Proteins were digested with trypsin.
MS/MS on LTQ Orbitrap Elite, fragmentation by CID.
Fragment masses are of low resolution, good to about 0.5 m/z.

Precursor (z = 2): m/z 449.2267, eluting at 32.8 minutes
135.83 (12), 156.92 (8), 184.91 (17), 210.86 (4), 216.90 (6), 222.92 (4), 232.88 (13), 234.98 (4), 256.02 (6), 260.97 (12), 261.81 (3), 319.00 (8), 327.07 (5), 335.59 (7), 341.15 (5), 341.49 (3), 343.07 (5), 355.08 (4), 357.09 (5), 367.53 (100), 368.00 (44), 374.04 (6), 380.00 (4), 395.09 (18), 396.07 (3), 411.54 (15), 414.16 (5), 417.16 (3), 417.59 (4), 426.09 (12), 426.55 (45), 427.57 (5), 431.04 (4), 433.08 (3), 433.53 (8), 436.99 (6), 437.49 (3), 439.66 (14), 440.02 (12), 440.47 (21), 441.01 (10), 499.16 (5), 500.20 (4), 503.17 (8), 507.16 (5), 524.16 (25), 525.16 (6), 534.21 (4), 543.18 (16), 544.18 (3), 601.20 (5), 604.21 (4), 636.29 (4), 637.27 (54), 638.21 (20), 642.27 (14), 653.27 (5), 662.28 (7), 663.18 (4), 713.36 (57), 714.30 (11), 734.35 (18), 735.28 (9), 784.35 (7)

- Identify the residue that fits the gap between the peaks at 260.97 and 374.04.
  Here the gap is 113.07, a match for leucine or isoleucine (L/I) with its residue mass of 113.08.

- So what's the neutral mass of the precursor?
  Taking the proton mass 1.00728 off the m/z and then multiplying by 2 gives 896.439 Da.

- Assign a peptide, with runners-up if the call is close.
  YPLEGYR (prob. 0.90)

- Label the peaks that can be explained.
  260.97 -> b2; 319.00 -> y5^2; 367.53 -> y6^2; 374.04 -> b3; 395.09 -> y3; 396.07 -> y3 13C; 440.47 -> parent-H2O^2; 503.17 -> b4; 507.16 -> y4-NH3; 524.16 -> y4; 525.16 -> y4 13C; 637.27 -> y5; 638.21 -> y5 13C; 734.35 -> y6; 735.28 -> y6 13C

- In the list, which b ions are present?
  b2, b3 and b4.

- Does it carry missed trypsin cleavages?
  Count: 0.

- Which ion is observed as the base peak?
  That peak, m/z 367.53, is y6^2: the last 6 residues (PLEGYR), charge 2+.